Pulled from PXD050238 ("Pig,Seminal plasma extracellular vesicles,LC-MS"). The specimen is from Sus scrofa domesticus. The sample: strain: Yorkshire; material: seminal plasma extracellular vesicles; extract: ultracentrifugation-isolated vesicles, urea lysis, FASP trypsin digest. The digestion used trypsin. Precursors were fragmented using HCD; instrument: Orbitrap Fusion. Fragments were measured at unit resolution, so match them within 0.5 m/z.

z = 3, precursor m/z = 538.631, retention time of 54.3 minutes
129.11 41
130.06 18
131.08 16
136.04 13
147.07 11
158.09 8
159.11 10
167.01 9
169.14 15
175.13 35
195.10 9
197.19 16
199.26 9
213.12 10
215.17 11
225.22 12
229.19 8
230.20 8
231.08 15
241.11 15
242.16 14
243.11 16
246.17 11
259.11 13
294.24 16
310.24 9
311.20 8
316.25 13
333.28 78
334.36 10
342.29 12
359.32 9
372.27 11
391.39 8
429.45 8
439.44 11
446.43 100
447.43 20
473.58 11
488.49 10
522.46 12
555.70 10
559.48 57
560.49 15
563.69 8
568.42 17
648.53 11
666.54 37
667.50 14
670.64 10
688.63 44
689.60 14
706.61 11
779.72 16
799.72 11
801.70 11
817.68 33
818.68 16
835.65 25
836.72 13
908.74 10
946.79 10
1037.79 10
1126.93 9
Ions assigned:
175.13 y1
246.17 y2
333.28 y3
446.43 y4
559.48 y5
688.63 y6
817.68 y7
1126.93 y10
563.69 y10(2+)
259.11 b2
488.49 b4
316.25 y3-17
429.45 y4-17
241.11 b2-18
342.29 b3-18
568.42 b5-17
666.54 b6-18
447.43 y4+i
560.49 y5+i
667.50 b6-18+i
689.60 y6+i
818.68 y7+i
Peptide: EETKPVLEELISAR
Assignment confidence: very high, 99%
Modifications: none
Calculated mass: 1612.8672 Da
Intensity explained: 53%
Bond coverage: 9 of 13
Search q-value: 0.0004
Measured neutral mass: 1612.871 Da
Residues whose order the peaks leave open: T3-K4, P5-L7